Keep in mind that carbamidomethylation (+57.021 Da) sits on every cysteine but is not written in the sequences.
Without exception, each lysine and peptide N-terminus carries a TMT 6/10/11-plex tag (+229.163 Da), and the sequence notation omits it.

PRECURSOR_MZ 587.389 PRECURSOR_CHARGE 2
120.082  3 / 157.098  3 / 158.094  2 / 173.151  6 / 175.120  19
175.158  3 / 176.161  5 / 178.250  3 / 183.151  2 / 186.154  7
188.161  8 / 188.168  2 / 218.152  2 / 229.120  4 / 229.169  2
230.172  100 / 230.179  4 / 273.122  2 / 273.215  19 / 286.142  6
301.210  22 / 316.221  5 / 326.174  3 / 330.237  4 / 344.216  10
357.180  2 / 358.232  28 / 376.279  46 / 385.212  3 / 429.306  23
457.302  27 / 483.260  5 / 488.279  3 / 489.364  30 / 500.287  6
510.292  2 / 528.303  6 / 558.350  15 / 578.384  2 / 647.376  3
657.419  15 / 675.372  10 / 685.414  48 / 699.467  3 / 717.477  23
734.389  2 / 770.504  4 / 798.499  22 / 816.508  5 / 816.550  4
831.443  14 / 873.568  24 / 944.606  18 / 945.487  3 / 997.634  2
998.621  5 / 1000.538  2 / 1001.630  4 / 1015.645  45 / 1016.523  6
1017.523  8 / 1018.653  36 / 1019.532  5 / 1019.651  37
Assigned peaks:
internal-GV 157.098
internal-VE 229.120
cleaved tag 230.172
a(1) 273.215
internal-GVE 286.142
b(1) 301.210
a(2) 330.237
b(2) 358.232
y(1) 376.279
internal-GVEV 385.212
a(3) 429.306
b(3) 457.302
y(2) 489.364
prec-H2O²⁺ 578.384
a(5) 657.419
b(5) 685.414
y(4)-H2O 699.467
y(4) 717.477
a(6) 770.504
b(6) 798.499
y(5) 816.550
y(6) 873.568
Possible identities:
  AGVEVIK [0.95]
Mods: only the fixed ones
Theoretical neutral mass: 1172.7535 Da
Explained intensity: 58%
Probable co-eluting peptide: NPSFPLDR (2+), giving y(1) 175.120, y(4) 500.287, b(3) 528.303, b(4) 675.372, y(6) 734.389, y(7) 831.443, b(7) 1000.538

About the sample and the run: The sample originates from Desulfitobacterium hafniense DCB-2. Experimental condition: strain: DCB-2; material: cells; extract: OFF-Gel peptide fraction; fraction: 07. Protein digestion was performed with trypsin. MS instrument: Orbitrap Fusion Lumos | fragmentation: HCD.